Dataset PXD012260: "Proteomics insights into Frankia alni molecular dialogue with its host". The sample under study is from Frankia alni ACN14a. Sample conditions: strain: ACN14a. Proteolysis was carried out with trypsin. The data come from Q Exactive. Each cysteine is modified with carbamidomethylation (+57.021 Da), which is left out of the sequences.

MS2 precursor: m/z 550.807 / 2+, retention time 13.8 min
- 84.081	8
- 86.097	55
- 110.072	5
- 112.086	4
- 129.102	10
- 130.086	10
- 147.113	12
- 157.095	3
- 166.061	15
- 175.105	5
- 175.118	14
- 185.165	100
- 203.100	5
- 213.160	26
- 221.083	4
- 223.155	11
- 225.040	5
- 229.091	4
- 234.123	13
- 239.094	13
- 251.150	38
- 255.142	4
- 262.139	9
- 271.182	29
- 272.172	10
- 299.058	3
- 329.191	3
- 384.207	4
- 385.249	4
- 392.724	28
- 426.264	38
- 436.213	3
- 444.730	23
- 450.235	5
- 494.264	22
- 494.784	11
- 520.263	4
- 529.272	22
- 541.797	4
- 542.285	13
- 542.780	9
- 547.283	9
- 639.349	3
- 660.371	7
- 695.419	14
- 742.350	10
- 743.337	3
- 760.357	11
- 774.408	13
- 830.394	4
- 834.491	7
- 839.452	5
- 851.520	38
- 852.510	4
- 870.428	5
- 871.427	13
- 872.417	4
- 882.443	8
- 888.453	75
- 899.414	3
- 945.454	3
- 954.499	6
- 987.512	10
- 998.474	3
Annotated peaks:
a2+: 185.17
y7+: 888.45
immonium L/I: 86.10
b2+: 213.16
y7++: 444.73
y8++: 494.26
y4-H2O+: 529.27
y7-NH3+: 871.43
y6+: 774.41
y1+: 147.11
y8+: 987.51
y1-H2O+: 129.10
y1-NH3+: 130.09
y2+: 262.14
y4+: 547.28
immonium K-NH3: 84.08
y5+: 660.37
b8+: 954.50
precursor-H2O++: 541.80
internal NN: 229.09
immonium R-NH3: 112.09
y7-NH3++: 436.21
Candidate: LVNNIREDK
Conf.: 99%
PTMs: none
Bond coverage: 7 of 8
Protein: Uncharacterized protein (FRAAL6041, Q0RD09)
Protein positions: 283-291
Taxon: Frankia alni
Precursor neutral mass: 1099.599 Da
Order not shown by the fragments: R6-E7